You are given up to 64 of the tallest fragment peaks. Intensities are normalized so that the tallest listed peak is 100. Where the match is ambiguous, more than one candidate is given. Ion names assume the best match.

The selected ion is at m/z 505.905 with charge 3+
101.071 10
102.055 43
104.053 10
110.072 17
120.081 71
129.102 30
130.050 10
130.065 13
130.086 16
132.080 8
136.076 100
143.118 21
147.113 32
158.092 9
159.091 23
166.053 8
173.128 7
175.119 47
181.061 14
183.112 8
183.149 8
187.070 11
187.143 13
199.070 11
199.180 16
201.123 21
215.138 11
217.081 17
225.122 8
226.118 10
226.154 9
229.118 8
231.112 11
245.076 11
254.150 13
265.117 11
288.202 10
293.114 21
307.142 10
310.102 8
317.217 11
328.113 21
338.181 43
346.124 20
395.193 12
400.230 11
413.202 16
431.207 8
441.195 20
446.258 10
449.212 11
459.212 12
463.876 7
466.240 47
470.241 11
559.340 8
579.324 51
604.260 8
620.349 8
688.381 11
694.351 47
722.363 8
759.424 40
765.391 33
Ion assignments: 175.12 is y1 +R | 338.18 is y2 +Y | 466.24 is y3 +Q | 579.32 is y4 +L | 694.35 is y5 +D | 765.39 is y6 +A | 245.08 is b2 +ED | 346.12 is b3 +T | 459.21 is b4 +I | 158.09 is y1-NH3 | 449.21 is y3-NH3 | 328.11 is b3-H2O | 441.20 is b4-H2O | 604.26 is b5-H2O | 102.06 is a1 | 217.08 is a2 | 187.07 is int AD | 187.14 is int TI-CO | 201.12 is int DL-CO | 215.14 is int TI | 229.12 is int DL | 265.12 is int YE-CO | 293.11 is int YE | 101.07 is Imm-Q | 136.08 is Imm-Y
Interpretation: EDTIYEADLQYR
Certainty: 0.99
Chemical formula: C66H98N16O25 | Calculated mass: 1514.6889 Da | Bonds covered: 9 of 11 | Protein's organism: Homo sapiens | Precursor neutral mass: 1514.693 Da | Order not fixed by the main ion series: E1-D2, Y5-E6

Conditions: Material from Homo sapiens was analysed. The sample: material: colorectal tissue, microdissected cells (FFPE); clinical group: adenoma. Digested with trypsin. Fragment ions were generated by HCD.